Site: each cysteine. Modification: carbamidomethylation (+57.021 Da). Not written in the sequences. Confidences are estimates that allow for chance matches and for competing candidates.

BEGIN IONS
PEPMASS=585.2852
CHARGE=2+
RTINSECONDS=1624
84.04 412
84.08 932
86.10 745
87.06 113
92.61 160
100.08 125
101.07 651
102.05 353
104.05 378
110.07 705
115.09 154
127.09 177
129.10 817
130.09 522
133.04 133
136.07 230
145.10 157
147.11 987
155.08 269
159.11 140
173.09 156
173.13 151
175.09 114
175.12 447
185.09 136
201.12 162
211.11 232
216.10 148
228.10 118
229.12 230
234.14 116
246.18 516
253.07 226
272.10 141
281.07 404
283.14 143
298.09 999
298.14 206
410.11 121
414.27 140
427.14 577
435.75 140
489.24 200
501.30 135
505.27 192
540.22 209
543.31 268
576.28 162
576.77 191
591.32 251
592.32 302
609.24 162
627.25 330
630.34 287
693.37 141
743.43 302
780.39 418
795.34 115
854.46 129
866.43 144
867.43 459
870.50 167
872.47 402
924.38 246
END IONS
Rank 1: CHELSPAEVK (prob. 0.99)
Modified residues: only the fixed ones
Molecular formula: C49H80N14O17S
Calculated monoisotopic mass: 1168.5547 Da
Error: +1.0 ppm
Bond coverage: 8 of 9
From protein: Testin (TES, A0A671V1X9)
Location: 240-249
Taxon: Sparus aurata
Residues whose order the peaks leave open: P6-A7
Ion assignments: [(84.04, "imm E-18"), (84.08, "imm K-17"), (86.10, "imm L/I"), (102.05, "imm E"), (110.07, "imm H"), (129.10, "y1-18"), (130.09, "y1-17"), (133.04, "a1"), (147.11, "y1"), (173.13, "internal LS-28"), (185.09, "internal SP"), (201.12, "internal LS"), (211.11, "internal EV-18"), (229.12, "internal EV"), (246.18, "y2"), (298.09, "b2"), (298.14, "internal PAE"), (427.14, "b3"), (505.27, "y9^2"), (540.22, "b4"), (543.31, "y5"), (576.28, "prec-18^2"), (576.77, "prec-17^2"), (609.24, "b5-18"), (627.25, "b5"), (630.34, "y6"), (743.43, "y7"), (795.34, "b7"), (854.46, "y8-18"), (872.47, "y8"), (924.38, "b8")]

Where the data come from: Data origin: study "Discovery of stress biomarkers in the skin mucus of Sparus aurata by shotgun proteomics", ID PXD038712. The origin of the sample is Sparus aurata. Gilthead seabream were exposed to mild and more intense levels of different stressors (overcrowding, repeated net-handling, hypoxia) in triplicate tanks, with four fish per tank sampled. Skin mucus proteomes were profiled by shotgun proteomics to find minimally invasive stress biomarkers and stress-related pathway changes. The sample: material: skin mucus; treatment: repeated net-handling. The enzyme used for digestion was trypsin. Acquisition instrument: Q Exactive.